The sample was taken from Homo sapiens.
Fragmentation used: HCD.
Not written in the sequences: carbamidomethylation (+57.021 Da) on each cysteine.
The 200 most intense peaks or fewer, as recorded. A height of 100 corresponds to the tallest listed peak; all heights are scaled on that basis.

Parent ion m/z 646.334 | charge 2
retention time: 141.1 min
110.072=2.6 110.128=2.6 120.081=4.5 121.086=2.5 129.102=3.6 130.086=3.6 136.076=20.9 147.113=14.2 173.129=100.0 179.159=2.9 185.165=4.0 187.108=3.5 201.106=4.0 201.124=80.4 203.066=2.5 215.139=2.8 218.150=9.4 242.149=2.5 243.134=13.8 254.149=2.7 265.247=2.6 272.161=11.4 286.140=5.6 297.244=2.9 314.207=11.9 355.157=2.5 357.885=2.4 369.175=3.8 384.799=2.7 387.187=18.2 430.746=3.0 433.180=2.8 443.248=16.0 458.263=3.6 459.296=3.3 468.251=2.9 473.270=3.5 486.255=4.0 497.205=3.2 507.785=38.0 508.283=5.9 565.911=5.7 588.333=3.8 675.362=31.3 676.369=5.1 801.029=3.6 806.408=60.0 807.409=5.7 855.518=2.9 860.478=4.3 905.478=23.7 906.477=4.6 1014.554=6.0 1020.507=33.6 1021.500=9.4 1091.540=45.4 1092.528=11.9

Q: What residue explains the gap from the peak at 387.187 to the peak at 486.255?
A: The gap equals 99.068 and corresponds to valine (V), which has a residue mass of 99.068.

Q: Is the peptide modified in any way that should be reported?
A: No, none.

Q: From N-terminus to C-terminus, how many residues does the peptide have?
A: Residues: 12.

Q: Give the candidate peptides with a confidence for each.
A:
1. SLADVMSEQLAK: 0.99

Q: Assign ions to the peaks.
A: 129.102 y1-H2O; 130.086 y1-NH3; 147.113 y1; 173.129 a2; 201.124 b2; 218.150 y2; 242.149 QL internal; 254.149 b3-H2O; 272.161 b3; 286.140 ADV internal; 314.207 y3-NH3; 369.175 b4-H2O; 387.187 b4; 458.263 a5; 459.296 y4; 486.255 b5; 588.333 y5; 675.362 y6; 676.369 y6 13C; 806.408 y7; 807.409 y7 13C; 905.478 y8; 906.477 y8 13C; 1020.507 y9; 1091.540 y10

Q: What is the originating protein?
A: Serine/threonine-protein kinase RIO3 (RIOK3, O14730), residues 34 to 45.